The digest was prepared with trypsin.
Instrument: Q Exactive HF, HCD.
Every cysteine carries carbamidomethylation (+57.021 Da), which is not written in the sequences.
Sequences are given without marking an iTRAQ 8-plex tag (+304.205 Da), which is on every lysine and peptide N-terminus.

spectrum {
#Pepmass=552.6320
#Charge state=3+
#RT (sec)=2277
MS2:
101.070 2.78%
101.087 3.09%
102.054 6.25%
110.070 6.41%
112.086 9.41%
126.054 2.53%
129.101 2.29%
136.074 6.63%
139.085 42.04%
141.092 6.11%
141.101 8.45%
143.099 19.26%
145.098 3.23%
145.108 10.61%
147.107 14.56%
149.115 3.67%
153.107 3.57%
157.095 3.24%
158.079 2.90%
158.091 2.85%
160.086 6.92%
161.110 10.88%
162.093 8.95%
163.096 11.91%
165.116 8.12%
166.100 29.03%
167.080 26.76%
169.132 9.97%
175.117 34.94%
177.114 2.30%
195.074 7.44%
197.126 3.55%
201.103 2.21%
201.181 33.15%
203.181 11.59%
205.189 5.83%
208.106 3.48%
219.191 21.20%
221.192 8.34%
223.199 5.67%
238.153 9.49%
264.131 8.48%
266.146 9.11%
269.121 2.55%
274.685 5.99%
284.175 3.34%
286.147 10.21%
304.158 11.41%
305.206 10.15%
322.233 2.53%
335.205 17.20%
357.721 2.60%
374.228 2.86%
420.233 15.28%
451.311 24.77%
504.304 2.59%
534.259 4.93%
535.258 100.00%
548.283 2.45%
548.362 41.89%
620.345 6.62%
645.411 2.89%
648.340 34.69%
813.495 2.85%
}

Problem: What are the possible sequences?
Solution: DDIPVS[Phospho]PPK
Match confidence: 99%
Runners-up: nothing close

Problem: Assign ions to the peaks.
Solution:
535.258,b2
548.362,y2
648.340,b3
451.311,y1
420.233,b1
305.206,tag ion
620.345,a3
274.685,y2²⁺
645.411,y3
813.495,y5-H3PO4
357.721,y4-H3PO4²⁺

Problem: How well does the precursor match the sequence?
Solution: Since the calculated m/z is 552.6337, the error works out to -3.1 ppm.

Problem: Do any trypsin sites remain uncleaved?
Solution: None present.